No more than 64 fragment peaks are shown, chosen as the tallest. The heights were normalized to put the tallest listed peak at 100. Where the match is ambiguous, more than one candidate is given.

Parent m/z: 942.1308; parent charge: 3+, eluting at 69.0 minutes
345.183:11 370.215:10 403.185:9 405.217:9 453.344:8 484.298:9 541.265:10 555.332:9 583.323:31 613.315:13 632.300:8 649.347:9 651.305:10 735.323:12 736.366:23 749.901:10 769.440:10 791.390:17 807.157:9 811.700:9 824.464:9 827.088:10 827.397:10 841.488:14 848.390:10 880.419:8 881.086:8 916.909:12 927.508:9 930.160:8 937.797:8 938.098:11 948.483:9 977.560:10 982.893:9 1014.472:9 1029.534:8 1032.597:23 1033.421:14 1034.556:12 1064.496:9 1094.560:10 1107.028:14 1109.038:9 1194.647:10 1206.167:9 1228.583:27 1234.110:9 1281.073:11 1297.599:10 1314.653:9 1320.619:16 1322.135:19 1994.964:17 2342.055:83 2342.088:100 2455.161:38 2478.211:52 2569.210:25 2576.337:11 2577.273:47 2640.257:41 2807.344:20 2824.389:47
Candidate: AIANIESMVTVIIDDDEYSFHLNSK - strong, 90%
Elemental formula: C124H194N30O43S
Calculated monoisotopic mass: 2823.3637 Da
Share of listed intensity explained: 26%
Cleavages seen: 8 of 24
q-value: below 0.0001
Neutral mass: 2823.371 Da
Stretches of unproven order: A1-I2, S7-M8, V9-V11, D14-K25
Identified fragments: 2342.09 -> y20, 2640.26 -> y23, 2455.16 -> y21, 2569.21 -> y22, 1994.96 -> y17, 1320.62 -> y23(2+), 1107.03 -> y19(2+), 735.32 -> y12(2+), 848.39 -> y14(2+), 370.22 -> b4

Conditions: The sample was sourced from Chryseobacterium nematophagum. Conditions of this sample: material: culture supernatant (secreted proteins); time: overnight culture; extract: TCA precipitation. The digest was prepared with trypsin. Instrument of acquisition: timsTOF HT.